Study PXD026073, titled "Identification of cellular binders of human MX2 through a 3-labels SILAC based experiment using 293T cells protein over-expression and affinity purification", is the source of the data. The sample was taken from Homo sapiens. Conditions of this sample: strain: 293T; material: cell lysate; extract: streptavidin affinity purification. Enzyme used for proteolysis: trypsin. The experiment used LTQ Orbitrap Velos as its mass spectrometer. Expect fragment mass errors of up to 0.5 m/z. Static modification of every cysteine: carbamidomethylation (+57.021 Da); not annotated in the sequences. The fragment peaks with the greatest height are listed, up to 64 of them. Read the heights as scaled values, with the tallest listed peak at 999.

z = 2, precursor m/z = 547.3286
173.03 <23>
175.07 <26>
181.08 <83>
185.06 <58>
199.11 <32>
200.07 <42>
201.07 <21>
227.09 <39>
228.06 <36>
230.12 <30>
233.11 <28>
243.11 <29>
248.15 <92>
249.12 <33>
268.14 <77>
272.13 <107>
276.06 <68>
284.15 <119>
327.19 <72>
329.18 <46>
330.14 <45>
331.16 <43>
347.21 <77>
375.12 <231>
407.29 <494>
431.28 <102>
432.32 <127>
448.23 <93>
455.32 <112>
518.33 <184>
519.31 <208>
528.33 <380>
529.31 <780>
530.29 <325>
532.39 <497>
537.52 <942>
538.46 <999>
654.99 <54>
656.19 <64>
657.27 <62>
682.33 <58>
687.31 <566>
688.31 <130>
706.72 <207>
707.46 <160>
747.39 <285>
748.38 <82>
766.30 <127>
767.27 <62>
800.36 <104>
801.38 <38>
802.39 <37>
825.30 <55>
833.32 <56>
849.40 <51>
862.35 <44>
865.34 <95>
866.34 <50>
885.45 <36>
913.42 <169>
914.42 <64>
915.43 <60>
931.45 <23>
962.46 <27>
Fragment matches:
- 181.08: y(1)+
- 407.29: y(3)+
- 747.39: y(6)+
- 455.32: y(7)++
- 185.06: b(2)+
- 347.21: b(3)+
- 687.31: b(6)+
- 800.36: b(7)+
- 913.42: b(8)+
- 329.18: b(3)-H2O+
- 885.45: a(8)+
- 538.46: prec-H2O++
- 688.31: b(6)+ 13C
- 748.38: y(6)+ 13C
- 801.38: b(7)+ 13C
- 914.42: b(8)+ 13C
Peptide matches:
1. SPR[Label:13C(6)]PQDLIR[Label:13C(6)] - 98%
Elemental formula: C34[13C]12H80N16O14
Monoisotopic mass: 1092.6442 Da
Precursor mass error: -1.5 ppm
Cleavages seen: 5 of 8
Order not shown by the fragments: S1-P2, P4-D6